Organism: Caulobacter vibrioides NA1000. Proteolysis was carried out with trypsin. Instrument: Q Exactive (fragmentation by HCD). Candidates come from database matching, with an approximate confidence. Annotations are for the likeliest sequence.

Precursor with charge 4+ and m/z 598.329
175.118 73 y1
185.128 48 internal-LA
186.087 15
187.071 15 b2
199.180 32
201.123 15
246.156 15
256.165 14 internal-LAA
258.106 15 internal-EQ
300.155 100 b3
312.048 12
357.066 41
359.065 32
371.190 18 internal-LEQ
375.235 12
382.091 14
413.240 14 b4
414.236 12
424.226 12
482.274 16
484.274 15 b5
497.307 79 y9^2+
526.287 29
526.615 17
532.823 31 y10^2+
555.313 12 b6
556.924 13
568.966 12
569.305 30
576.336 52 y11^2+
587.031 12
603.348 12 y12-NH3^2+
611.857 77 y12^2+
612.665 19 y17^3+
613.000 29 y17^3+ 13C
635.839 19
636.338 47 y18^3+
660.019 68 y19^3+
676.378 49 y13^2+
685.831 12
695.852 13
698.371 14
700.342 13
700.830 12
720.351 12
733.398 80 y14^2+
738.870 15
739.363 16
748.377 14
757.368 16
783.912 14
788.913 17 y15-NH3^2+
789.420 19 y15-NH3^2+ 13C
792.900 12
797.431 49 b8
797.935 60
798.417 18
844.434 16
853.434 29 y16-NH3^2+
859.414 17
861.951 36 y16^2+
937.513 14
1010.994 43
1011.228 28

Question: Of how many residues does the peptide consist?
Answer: The peptide has 23 residues.

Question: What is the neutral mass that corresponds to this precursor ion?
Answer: 2389.287 Da, calculated as (m/z − 1.00728) × 4.

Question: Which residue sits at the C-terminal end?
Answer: R, arginine.

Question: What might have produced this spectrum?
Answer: ADLLAALEQNEASAPAARPGLRR
Conf.: 99%
Other possibilities: none

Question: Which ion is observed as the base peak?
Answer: For m/z 300.155, the assignment is b3: the first 3 residues (ADL), charge 1+.

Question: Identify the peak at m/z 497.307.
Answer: The peak at m/z 497.307 is the ion y9^2+, which here means the last 9 residues (PAARPGLRR), charge 2+.